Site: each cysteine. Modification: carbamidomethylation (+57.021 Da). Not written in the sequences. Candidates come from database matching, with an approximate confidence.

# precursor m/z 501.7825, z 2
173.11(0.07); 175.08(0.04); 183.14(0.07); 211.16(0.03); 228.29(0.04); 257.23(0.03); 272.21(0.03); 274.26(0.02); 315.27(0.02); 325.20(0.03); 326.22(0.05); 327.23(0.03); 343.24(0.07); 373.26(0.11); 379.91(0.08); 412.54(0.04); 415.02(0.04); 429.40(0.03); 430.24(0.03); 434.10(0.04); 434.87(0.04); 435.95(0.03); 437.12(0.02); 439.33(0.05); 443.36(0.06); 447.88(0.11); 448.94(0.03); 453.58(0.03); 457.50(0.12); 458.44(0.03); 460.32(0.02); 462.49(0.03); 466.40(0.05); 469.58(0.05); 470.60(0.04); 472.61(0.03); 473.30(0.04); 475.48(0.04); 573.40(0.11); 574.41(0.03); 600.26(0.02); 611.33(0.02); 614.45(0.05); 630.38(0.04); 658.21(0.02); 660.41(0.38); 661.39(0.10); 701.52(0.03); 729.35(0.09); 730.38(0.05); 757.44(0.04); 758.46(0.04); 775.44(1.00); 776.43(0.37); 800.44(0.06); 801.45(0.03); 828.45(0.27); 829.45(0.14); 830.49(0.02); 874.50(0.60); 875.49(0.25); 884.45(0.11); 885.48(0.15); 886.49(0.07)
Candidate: KVDSAEVVR
Conf.: 99%
Other candidates: none found
Molecular formula: C42H75N13O15
Calculated mass: 1001.5506 Da
Share of listed intensity explained: 70%
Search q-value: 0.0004
Interpreted peaks:
173.11(0.07) [none]; 175.08(0.04) [y1]; 183.14(0.07) [none]; 211.16(0.03) [b2-17]; 228.29(0.04) [b2]; 257.23(0.03) [y2-17]; 272.21(0.03) [none]; 274.26(0.02) [y2]; 315.27(0.02) [a3]; 325.20(0.03) [b3-18]; 326.22(0.05) [b3-17]; 327.23(0.03) [none]; 343.24(0.07) [b3]; 373.26(0.11) [y3]; 379.91(0.08) [none]; 412.54(0.04) [none]; 415.02(0.04) [none]; 429.40(0.03) [none]; 430.24(0.03) [none]; 434.10(0.04) [none]; 434.87(0.04) [none]; 435.95(0.03) [none]; 437.12(0.02) [none]; 439.33(0.05) [none]; 443.36(0.06) [none]; 447.88(0.11) [none]; 448.94(0.03) [none]; 453.58(0.03) [none]; 457.50(0.12) [none]; 458.44(0.03) [none]; 460.32(0.02) [none]; 462.49(0.03) [none]; 466.40(0.05) [none]; 469.58(0.05) [none]; 470.60(0.04) [none]; 472.61(0.03) [none]; 473.30(0.04) [a5]; 475.48(0.04) [none]; 573.40(0.11) [y5]; 574.41(0.03) [y5 M+1]; 600.26(0.02) [none]; 611.33(0.02) [none]; 614.45(0.05) [none]; 630.38(0.04) [b6]; 658.21(0.02) [none]; 660.41(0.38) [y6]; 661.39(0.10) [y6 M+1]; 701.52(0.03) [none]; 729.35(0.09) [b7]; 730.38(0.05) [b7 M+1]; 757.44(0.04) [y7-18]; 758.46(0.04) [y7-17]; 775.44(1.00) [y7]; 776.43(0.37) [y7 M+1]; 800.44(0.06) [a8]; 801.45(0.03) [none]; 828.45(0.27) [b8]; 829.45(0.14) [b8 M+1]; 830.49(0.02) [none]; 874.50(0.60) [y8]; 875.49(0.25) [y8 M+1]; 884.45(0.11) [none]; 885.48(0.15) [none]; 886.49(0.07) [none]

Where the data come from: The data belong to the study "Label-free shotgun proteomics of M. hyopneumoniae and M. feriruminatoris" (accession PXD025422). Organisms in this study: Mesomycoplasma hyopneumoniae 232 and Mycoplasma feriruminatoris. Sample details: strain: 232; material: cells; medium: Hayflick medium without glucose with 0.5% sodium pyruvate; time: 48 h growth. Digestion: trypsin. The mass spectrometer used was LTQ Orbitrap Velos, with CID as the fragmentation method. Low-resolution MS/MS; allow 0.5 m/z on fragment masses.